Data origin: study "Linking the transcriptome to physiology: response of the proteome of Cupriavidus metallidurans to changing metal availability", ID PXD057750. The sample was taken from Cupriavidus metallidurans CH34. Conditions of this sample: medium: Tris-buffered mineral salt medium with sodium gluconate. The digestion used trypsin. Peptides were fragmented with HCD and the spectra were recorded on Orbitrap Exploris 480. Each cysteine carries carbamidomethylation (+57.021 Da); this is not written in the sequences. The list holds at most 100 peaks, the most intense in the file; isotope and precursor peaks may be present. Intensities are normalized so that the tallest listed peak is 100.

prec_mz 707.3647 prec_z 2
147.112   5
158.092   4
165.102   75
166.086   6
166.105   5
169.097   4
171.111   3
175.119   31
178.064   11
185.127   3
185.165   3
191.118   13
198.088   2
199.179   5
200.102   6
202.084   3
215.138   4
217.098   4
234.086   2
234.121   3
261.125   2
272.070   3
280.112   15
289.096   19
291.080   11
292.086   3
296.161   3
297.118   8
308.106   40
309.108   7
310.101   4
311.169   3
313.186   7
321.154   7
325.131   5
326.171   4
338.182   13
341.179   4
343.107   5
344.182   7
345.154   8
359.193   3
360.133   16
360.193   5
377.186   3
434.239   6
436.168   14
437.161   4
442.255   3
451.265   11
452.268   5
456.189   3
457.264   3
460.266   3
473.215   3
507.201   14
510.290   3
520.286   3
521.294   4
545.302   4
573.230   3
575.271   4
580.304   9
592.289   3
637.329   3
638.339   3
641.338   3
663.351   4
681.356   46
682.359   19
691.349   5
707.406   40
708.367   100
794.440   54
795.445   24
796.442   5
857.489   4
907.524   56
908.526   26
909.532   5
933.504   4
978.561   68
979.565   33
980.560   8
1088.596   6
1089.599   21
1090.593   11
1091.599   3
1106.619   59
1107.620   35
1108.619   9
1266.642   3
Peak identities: 175.119 -> y1, 338.182 -> y2, 451.265 -> y3, 580.304 -> y4, 681.356 -> y5, 341.179 -> y5^2+, 794.440 -> y6, 907.524 -> y7, 978.561 -> y8, 1106.619 -> y9, 1266.642 -> y10, 308.106 -> b2, 436.168 -> b3, 507.201 -> b4, 158.092 -> y1-NH3, 321.154 -> y2-NH3, 434.239 -> y3-NH3, 663.351 -> y5-H2O, 1089.599 -> y9-NH3, 545.302 -> y9-NH3^2+, 280.112 -> a2, 185.127 -> int(AL), 200.102 -> int(QA), 215.138 -> int(IT), 289.096 -> int(CQ), 313.186 -> int(QAL), 326.171 -> int(ITE-H2O), 344.182 -> int(ITE), 360.133 -> int(CQA), 457.264 -> int(LITE), 473.215 -> int(CQAL), 309.108 -> b2 isotope, 452.268 -> y3 isotope, 682.359 -> y5 isotope, 795.445 -> y6 isotope, 796.442 -> y6 2nd isotope, 908.526 -> y7 isotope, 909.532 -> y7 2nd isotope, 979.565 -> y8 isotope, 980.560 -> y8 2nd isotope, 1090.593 -> y9-NH3 isotope, 1091.599 -> y9-NH3 2nd isotope, 1107.620 -> y9 isotope, 1108.619 -> y9 2nd isotope
Sequences that fit: {"FCQALITELYR": 0.99}
PTMs: only the fixed ones
Elemental formula: C64H100N16O18S
Calculated monoisotopic mass: 1412.7122 Da
Share of listed intensity explained: 65%
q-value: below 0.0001
Protein's organism: Cupriavidus metallidurans
Residues whose order the peaks leave open: none